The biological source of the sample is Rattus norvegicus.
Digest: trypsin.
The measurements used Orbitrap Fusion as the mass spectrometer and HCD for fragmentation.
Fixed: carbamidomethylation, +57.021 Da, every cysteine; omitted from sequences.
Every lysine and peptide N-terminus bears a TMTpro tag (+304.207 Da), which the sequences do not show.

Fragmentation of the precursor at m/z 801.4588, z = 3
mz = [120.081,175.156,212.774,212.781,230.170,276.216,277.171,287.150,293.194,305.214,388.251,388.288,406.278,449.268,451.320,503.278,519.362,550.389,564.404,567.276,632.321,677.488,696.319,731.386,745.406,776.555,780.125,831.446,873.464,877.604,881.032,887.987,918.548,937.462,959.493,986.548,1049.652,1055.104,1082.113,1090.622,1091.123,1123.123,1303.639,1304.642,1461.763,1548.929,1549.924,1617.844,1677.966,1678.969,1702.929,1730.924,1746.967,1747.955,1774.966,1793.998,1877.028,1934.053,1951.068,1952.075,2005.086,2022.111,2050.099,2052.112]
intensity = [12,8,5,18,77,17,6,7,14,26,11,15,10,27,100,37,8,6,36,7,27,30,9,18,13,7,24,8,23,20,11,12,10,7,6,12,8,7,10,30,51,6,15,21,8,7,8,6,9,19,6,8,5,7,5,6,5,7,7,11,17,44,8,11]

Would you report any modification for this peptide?
Yes, it carries oxidation on M1.

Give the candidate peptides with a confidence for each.
* M(ox)DELQLFRGDTVLLK | near certain

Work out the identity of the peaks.
451.320 → y1
564.404 → y2
677.488 → y3
776.555 → y4
877.604 → y5
1049.652 → y7
918.548 → y13^2
567.276 → b2
696.319 → b3
937.462 → b5
503.278 → b2-CH4SO
632.321 → b3-CH4SO
745.406 → b4-CH4SO
873.464 → b5-CH4SO
986.548 → b6-CH4SO
1461.763 → b10-CH4SO
1774.966 → b13-CH4SO
1934.053 → b14-H2O
780.125 → prec-CH4SO^3
120.081 → immonium F
305.214 → tag ion

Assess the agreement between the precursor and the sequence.
Taking 801.4585 as the calculated m/z, the error equals +0.4 ppm.

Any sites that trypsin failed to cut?
Cleavage did not occur after R8; the total is 1.

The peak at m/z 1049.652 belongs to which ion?
The peak at m/z 1049.652 is the ion y7, which here means the last 7 residues (GDTVLLK), charge 1+.